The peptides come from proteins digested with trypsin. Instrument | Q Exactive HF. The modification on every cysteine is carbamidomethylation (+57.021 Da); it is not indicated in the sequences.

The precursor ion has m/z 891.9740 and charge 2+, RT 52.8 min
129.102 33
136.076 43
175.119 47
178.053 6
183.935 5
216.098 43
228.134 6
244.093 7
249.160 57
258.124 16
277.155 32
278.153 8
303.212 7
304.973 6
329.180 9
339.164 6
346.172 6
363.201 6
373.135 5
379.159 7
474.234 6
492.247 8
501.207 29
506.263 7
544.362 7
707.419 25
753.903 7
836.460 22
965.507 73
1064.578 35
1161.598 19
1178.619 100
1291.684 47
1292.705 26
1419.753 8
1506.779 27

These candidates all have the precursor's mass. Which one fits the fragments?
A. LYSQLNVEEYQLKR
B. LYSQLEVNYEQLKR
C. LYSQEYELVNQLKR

A, i.e. LYSQLNVEEYQLKR. For the b and y ions, the match counts are 14 for A, 11 for B and 9 for C.

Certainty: confident
Ions assigned: {"immonium Y": 136.08, "y1": 175.12, "internal SQ": 216.10, "internal LN": 228.13, "a2": 249.16, "b2": 277.16, "y2": 303.21, "internal SQL": 329.18, "b3-18": 346.17, "internal YSQ": 379.16, "b4-18": 474.23, "b4": 492.25, "y4": 544.36, "y5": 707.42, "y12^2+": 753.90, "y6": 836.46, "y7": 965.51, "y8": 1064.58, "y9-17": 1161.60, "y9": 1178.62, "y10": 1291.68, "y11": 1419.75, "y12": 1506.78}